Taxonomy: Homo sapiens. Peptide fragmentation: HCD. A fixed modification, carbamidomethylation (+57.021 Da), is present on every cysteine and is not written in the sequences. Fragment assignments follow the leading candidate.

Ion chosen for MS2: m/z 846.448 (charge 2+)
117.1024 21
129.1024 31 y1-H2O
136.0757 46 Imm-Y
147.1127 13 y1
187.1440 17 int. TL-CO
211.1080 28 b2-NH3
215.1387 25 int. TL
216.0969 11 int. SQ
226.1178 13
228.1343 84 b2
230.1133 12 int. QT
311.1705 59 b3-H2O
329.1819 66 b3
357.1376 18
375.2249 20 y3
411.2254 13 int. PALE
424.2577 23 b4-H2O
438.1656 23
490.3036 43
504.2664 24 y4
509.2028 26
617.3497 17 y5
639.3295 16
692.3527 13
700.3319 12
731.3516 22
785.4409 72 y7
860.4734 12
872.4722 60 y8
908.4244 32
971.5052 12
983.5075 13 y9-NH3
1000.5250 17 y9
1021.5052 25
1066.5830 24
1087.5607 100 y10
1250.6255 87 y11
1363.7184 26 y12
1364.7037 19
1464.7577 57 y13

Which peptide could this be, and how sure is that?
VQTLYSQSPALELDK
Confidence in the match: 0.99

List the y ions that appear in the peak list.
y1, y3, y4, y5, y7, y8, y9, y10, y11, y12 and y13.